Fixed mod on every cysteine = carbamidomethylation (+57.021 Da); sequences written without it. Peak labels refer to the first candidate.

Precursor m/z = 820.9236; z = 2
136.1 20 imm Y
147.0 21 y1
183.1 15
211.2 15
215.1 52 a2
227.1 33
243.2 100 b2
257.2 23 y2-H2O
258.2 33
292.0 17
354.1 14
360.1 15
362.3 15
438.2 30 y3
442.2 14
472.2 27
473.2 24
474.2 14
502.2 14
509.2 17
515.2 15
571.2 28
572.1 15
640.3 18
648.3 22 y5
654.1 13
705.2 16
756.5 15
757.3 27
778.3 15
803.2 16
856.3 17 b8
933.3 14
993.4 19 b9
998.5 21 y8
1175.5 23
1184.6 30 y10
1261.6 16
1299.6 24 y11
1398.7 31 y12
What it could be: {"IEVN[Deamidated]GEGRHPLYQK": "secure"}
Elemental formula: C72H113N21O23; Calculated monoisotopic mass: 1639.8318 Da; Precursor error: +0.5 ppm; Explained intensity: 45%; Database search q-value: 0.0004; From protein: Thioredoxin/glutathione peroxidase BtuE (btuE, P06610); Taxon: Escherichia coli

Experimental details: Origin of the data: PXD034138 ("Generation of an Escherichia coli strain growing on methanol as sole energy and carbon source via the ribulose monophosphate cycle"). The sample was prepared from Escherichia coli. The study compares the proteome of an ancestral methanol-dependent Escherichia coli strain (BW25113 ΔfrmA ΔtpiA expressing mdh, hps and phi) grown on methanol plus pyruvate with that of an evolved synthetic methylotroph grown on methanol alone. Five biological replicate cultures per strain were harvested at mid-exponential phase and analysed by label-free proteomics. The peptides result from digestion with trypsin. MS used: Orbitrap Fusion Lumos. Fragment m/z values are accurate only to about 0.5.